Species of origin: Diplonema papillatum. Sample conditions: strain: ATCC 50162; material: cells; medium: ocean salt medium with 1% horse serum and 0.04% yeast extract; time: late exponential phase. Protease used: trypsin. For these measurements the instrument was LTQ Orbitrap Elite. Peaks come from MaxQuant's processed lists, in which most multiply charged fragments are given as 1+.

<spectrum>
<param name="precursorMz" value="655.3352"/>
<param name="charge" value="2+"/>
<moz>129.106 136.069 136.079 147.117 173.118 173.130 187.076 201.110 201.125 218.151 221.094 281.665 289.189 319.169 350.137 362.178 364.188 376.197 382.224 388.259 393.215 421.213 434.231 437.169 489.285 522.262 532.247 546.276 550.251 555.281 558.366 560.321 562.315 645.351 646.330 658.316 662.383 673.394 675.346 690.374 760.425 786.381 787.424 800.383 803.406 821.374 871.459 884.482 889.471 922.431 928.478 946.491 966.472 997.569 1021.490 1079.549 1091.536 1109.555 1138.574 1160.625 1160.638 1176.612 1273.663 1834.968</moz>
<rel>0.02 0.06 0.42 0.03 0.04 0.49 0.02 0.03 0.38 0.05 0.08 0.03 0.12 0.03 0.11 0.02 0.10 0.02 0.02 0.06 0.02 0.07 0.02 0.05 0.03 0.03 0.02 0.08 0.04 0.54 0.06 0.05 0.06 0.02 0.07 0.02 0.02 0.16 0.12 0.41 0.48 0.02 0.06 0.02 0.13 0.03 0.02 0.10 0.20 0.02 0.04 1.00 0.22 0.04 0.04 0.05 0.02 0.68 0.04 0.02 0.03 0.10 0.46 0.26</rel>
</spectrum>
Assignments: 147.117: y1+ +K; 218.151: y2+ +A; 289.189: y3+ +A; 388.259: y4+ +V; 558.366: y6+ +GI; 673.394: y7+ +N[+0.9840]; 760.425: y8+ +S; 889.471: y9+ +E; 946.491: y10+ +G; 1109.555: y11+ +Y; 555.281: y11++; 201.125: b2+ +SL; 364.188: b3+ +Y; 421.213: b4+ +G; 550.251: b5+ +E; 922.431: b9+; 1021.490: b10+ +V; 871.459: y9-H2O+; 928.478: y10-H2O+; 1091.536: y11-H2O+; 546.276: y11-H2O++; 532.247: b5-H2O+; 173.130: a2+; 393.215: a4+; 522.262: a5+; 646.330: p-H2O++; 221.094: internal YG; 350.137: internal YGE; 437.169: internal YGES; 136.079: imm(Y)
Putative peptide: SLYGESN[+0.9840]GIVAAK [near certain, 99%]
Precursor error: -0.2 ppm; Backbone bonds with an ion: 10 of 12; Protein match: Triosephosphate isomerase (A0A0S3IUX1); Observed mass: 1308.656 Da